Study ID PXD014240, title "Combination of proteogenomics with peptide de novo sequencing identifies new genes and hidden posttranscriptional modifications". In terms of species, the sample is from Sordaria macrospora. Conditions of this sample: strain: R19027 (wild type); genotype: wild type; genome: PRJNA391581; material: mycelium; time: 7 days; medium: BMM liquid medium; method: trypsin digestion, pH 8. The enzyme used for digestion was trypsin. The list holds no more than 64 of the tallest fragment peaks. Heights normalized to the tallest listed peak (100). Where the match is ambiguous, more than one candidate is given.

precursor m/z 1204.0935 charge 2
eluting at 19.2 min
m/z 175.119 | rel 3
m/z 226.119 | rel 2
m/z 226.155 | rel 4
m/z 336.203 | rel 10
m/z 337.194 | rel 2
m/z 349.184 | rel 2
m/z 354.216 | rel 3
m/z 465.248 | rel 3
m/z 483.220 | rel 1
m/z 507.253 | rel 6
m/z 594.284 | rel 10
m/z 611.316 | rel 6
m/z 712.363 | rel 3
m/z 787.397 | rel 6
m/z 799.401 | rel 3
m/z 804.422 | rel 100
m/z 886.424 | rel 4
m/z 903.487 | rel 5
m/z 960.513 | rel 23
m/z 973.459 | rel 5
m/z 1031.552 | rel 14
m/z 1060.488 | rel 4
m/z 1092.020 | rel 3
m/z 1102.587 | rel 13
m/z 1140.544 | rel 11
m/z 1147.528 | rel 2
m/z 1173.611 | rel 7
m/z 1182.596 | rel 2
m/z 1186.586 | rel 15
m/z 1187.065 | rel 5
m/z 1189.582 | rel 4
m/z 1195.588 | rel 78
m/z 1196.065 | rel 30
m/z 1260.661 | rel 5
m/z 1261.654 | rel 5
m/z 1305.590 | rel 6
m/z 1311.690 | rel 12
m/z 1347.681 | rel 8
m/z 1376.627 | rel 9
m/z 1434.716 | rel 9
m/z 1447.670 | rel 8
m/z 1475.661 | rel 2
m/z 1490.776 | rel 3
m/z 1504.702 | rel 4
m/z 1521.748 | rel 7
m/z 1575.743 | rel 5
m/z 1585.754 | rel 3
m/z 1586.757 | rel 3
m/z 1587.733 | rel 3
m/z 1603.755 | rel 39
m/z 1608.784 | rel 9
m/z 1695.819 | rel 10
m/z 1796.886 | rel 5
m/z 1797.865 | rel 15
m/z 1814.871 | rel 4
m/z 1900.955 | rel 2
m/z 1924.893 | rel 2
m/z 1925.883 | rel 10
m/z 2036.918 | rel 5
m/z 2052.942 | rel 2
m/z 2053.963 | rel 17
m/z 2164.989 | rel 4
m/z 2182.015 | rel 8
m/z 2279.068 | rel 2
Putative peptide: KPQQETSSSSSSAAAGVPLSGTSSR
Certainty: very strong
Not ruled out: none close
Modified residues: none | Elemental formula: C96H163N31O41 | Bonds covered: 21 of 24 | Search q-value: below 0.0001 | Protein: Arf-GAP domain-containing protein (SMACR_04786, A0A8S9A0T4) | Residues: 143-167 | Neutral mass: 2406.172 Da | Stretches of unproven order: P18-L19, G21-T22
Marked peaks:
m/z 175.119 | rel 3 | ann y1+
m/z 226.119 | rel 2 | ann internal PQ
m/z 226.155 | rel 4 | ann b2+
m/z 336.203 | rel 10 | ann b3-H2O+
m/z 337.194 | rel 2 | ann none
m/z 349.184 | rel 2 | ann y3+
m/z 354.216 | rel 3 | ann b3+
m/z 465.248 | rel 3 | ann b4-NH3+
m/z 483.220 | rel 1 | ann internal PQQE
m/z 507.253 | rel 6 | ann y5+
m/z 594.284 | rel 10 | ann y6+
m/z 611.316 | rel 6 | ann b5+
m/z 712.363 | rel 3 | ann b6+
m/z 787.397 | rel 6 | ann y8-NH3+
m/z 799.401 | rel 3 | ann b7+
m/z 804.422 | rel 100 | ann y8+
m/z 886.424 | rel 4 | ann b8+
m/z 903.487 | rel 5 | ann y9+
m/z 960.513 | rel 23 | ann y10+
m/z 973.459 | rel 5 | ann b9+
m/z 1031.552 | rel 14 | ann y11+
m/z 1060.488 | rel 4 | ann b10+
m/z 1092.020 | rel 3 | ann none
m/z 1102.587 | rel 13 | ann y12+
m/z 1140.544 | rel 11 | ann none
m/z 1147.528 | rel 2 | ann b11+
m/z 1173.611 | rel 7 | ann y13+
m/z 1182.596 | rel 2 | ann none
m/z 1186.586 | rel 15 | ann none
m/z 1187.065 | rel 5 | ann none
m/z 1189.582 | rel 4 | ann none
m/z 1195.588 | rel 78 | ann p-NH3++
m/z 1196.065 | rel 30 | ann none
m/z 1260.661 | rel 5 | ann y14+
m/z 1261.654 | rel 5 | ann y14+ 13C
m/z 1305.590 | rel 6 | ann b13+
m/z 1311.690 | rel 12 | ann none
m/z 1347.681 | rel 8 | ann y15+
m/z 1376.627 | rel 9 | ann b14+
m/z 1434.716 | rel 9 | ann y16+
m/z 1447.670 | rel 8 | ann b15+
m/z 1475.661 | rel 2 | ann none
m/z 1490.776 | rel 3 | ann none
m/z 1504.702 | rel 4 | ann b16+
m/z 1521.748 | rel 7 | ann y17+
m/z 1575.743 | rel 5 | ann none
m/z 1585.754 | rel 3 | ann b17-H2O+
m/z 1586.757 | rel 3 | ann b17-H2O+ 13C
m/z 1587.733 | rel 3 | ann none
m/z 1603.755 | rel 39 | ann b17+
m/z 1608.784 | rel 9 | ann y18+
m/z 1695.819 | rel 10 | ann y19+
m/z 1796.886 | rel 5 | ann y20+
m/z 1797.865 | rel 15 | ann none
m/z 1814.871 | rel 4 | ann none
m/z 1900.955 | rel 2 | ann b20+
m/z 1924.893 | rel 2 | ann none
m/z 1925.883 | rel 10 | ann y21+
m/z 2036.918 | rel 5 | ann y22-NH3+
m/z 2052.942 | rel 2 | ann none
m/z 2053.963 | rel 17 | ann y22+
m/z 2164.989 | rel 4 | ann y23-NH3+
m/z 2182.015 | rel 8 | ann y23+
m/z 2279.068 | rel 2 | ann y24+